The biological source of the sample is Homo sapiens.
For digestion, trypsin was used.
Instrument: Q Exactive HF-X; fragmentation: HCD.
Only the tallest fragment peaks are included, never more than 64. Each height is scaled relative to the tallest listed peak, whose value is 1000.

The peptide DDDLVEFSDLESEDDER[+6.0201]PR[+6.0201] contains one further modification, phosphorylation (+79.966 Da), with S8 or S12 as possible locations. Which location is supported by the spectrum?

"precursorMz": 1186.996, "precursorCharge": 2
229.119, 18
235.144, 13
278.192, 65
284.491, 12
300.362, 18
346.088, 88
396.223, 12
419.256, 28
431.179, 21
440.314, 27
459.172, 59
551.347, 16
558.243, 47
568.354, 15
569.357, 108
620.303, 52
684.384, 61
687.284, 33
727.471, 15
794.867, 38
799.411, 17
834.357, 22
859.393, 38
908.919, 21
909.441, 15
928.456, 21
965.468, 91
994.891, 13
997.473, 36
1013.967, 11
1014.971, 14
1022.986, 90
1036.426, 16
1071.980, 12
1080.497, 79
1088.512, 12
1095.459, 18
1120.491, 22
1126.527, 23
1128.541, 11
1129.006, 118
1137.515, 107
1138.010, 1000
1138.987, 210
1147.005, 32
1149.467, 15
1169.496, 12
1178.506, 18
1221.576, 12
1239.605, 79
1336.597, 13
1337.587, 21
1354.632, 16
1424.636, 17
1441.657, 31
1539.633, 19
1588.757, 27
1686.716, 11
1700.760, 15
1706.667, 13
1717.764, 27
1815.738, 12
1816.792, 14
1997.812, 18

Ion(s) b9+ at 1036.426, y8+ at 1095.459 and y10+ at 1337.587: match for S12, no match for S8. Site: S12. Peptide: DDDLVEFSDLES[+79.9663]EDDER[+6.0201]PR[+6.0201].

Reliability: secure, 99%
Fragment matches: 278.19 [y2+], 440.31 [y3+], 569.36 [y4+], 684.38 [y5+], 799.41 [y6+], 928.46 [y7+], 1095.46 [y8+], 1337.59 [y10+], 1539.63 [y12+], 1686.72 [y13+], 1815.74 [y14+], 1071.98 [y17++], 346.09 [b3+], 459.17 [b4+], 558.24 [b5+], 687.28 [b6+], 834.36 [b7+], 1036.43 [b9+], 551.35 [y4-H2O+], 997.47 [y8-H3PO4+], 1126.53 [y9-H3PO4+], 1239.61 [y10-H3PO4+], 620.30 [y10-H3PO4++], 1354.63 [y11-H3PO4+], 1441.66 [y12-H3PO4+], 1588.76 [y13-H3PO4+], 794.87 [y13-H3PO4++], 1717.76 [y14-H3PO4+], 859.39 [y14-H3PO4++], 908.92 [y15-H3PO4++], 965.47 [y16-H3PO4++], 1022.99 [y17-H3PO4++], 1080.50 [y18-H3PO4++], 1120.49 [y18-H2O++], 1706.67 [b15-H3PO4+], 1997.81 [b17-H3PO4+], 431.18 [a4+], 1138.01 [precursor-H3PO4++], 229.12 [DL internal]